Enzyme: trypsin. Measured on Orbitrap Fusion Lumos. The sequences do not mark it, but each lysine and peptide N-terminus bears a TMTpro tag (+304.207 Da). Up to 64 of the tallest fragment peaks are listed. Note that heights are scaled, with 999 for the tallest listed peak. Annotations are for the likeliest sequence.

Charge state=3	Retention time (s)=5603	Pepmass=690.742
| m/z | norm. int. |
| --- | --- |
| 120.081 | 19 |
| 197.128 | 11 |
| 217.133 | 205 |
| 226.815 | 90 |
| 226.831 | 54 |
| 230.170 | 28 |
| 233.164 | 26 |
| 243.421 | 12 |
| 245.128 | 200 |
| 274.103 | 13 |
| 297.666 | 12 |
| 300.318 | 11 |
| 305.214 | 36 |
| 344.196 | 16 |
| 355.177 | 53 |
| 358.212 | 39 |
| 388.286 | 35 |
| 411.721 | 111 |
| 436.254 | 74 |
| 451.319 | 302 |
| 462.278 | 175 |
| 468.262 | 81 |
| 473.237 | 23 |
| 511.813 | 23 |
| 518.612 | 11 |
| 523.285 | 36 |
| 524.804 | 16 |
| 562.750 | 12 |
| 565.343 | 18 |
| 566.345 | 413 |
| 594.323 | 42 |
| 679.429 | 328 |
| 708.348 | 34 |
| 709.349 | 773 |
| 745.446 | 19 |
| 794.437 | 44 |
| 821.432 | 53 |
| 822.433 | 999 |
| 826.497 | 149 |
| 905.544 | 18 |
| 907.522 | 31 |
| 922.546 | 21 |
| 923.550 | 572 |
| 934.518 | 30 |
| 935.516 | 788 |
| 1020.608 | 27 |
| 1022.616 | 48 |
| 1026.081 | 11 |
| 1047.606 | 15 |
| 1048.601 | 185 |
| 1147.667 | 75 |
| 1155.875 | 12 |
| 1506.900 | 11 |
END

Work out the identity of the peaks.
822.433 -> b5, 935.516 -> b6, 709.349 -> b4, 923.550 -> y5, 566.345 -> y2, 679.429 -> y3, 451.319 -> y1, 217.133 -> int(PF-28), 245.128 -> int(PF), 1048.601 -> b7, 462.278 -> y5(2+), 826.497 -> y4, 1147.667 -> b8, 436.254 -> b1, 1022.616 -> y6, 794.437 -> a5, 594.323 -> b3, 358.212 -> int(PFI), 305.214 -> intact tag, 523.285 -> b2, 907.522 -> a6, 1020.608 -> a7, 473.237 -> int(PFID), 511.813 -> y6(2+), 120.081 -> immonium F, 905.544 -> y5-18, 344.196 -> int(VPF), 274.103 -> int(SAD), 197.128 -> int(VP)

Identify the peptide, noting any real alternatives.
MSADLLIVPFIDK
Reliability: 99%

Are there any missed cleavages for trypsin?
Count: 0.